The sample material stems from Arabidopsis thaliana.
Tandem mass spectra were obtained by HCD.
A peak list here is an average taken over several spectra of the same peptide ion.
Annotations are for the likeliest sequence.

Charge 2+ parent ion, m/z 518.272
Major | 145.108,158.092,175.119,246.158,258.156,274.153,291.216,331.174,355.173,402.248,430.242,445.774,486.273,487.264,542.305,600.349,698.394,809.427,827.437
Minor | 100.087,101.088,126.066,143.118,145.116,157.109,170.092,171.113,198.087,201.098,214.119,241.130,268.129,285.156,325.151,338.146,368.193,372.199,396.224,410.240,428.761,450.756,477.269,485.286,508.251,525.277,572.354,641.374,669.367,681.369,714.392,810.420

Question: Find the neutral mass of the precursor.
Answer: Neutral mass = 2 × (m/z − 1.00728) = 1034.529 Da.

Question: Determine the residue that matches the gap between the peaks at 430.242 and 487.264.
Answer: The observed gap, 57.022, agrees with the residue mass of glycine (G), 57.021.

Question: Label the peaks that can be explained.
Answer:
| m/z | ion |
|---|---|
| 145.108 | intact tag |
| 157.109 | y1-H2O |
| 158.092 | y1-NH3 |
| 175.119 | y1 |
| 214.119 | internal GVG |
| 246.158 | a1 |
| 258.156 | y2-CH4SO |
| 274.153 | b1 |
| 285.156 | internal GLN |
| 331.174 | b2 |
| 372.199 | y3-CH4SO |
| 402.248 | a3 |
| 430.242 | b3 |
| 485.286 | y4-CH4SO |
| 486.273 | prec-CH4SO²⁺ |
| 487.264 | b4 |
| 542.305 | y5-CH4SO |
| 572.354 | a5 |
| 600.349 | b5 |
| 641.374 | y6-CH4SO |
| 698.394 | y7-CH4SO |
| 714.392 | b6 |

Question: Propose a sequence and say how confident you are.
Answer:
  (+144.10)-EGVGLNM(+15.99)R (secure, 99%)

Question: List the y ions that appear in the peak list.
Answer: y1.

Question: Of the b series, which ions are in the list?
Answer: b1, b2, b3, b4, b5 and b6.

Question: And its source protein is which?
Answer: Photosystem I reaction center subunit II-1, chloroplastic (psaD1, Q9S7H1), residues 180 to 187 (shared; other genes: 1).